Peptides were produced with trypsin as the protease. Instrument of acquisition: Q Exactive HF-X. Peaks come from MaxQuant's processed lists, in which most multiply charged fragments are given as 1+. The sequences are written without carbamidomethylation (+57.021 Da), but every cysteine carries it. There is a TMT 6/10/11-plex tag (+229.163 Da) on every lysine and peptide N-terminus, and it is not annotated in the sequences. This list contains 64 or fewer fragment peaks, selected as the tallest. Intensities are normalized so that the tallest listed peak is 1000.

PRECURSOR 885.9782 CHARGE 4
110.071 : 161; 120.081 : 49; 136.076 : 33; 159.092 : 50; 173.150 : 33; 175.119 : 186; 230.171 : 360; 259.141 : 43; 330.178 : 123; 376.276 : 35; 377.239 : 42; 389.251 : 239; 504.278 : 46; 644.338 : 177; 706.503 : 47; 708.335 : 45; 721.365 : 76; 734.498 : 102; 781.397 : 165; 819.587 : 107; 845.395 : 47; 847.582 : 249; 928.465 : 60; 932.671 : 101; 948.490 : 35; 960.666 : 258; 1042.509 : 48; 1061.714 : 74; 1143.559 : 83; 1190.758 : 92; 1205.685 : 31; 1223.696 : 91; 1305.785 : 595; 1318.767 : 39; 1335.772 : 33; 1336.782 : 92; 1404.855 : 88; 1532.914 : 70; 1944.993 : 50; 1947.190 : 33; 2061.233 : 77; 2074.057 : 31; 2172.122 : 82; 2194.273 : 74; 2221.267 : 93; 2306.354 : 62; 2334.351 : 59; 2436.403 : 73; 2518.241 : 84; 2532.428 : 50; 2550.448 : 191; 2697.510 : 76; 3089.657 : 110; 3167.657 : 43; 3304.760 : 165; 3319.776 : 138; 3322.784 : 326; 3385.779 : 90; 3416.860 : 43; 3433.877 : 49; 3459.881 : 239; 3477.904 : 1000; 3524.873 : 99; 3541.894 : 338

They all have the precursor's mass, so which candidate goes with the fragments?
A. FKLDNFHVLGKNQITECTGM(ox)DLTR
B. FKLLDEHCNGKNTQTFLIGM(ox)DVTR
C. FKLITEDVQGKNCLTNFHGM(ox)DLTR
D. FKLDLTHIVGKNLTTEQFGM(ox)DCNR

Option: C; peptide: FKLITEDVQGKNCLTNFHGM(ox)DLTR.

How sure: 99%
Labelled peaks: H immonium (110.07), F immonium (120.08), y1 (175.12), whole tag (230.17), y2-17 (259.14), b1 (377.24), y3 (389.25), y4 (504.28), y6-64 (644.34), a2 (706.50), y6 (708.34), b2 (734.50), y7-64 (781.40), a3 (819.59), y7 (845.40), b3 (847.58), y8-64 (928.47), a4 (932.67), b4 (960.67), y9-64 (1042.51), b5 (1061.71), y10-64 (1143.56), b6 (1190.76), b7 (1305.79), b8 (1404.86), b9 (1532.91), y15-64 (1944.99), b11 (1947.19), b12 (2061.23), y17-64 (2172.12), b13 (2221.27), a14 (2306.35), b14 (2334.35), b16-17 (2532.43)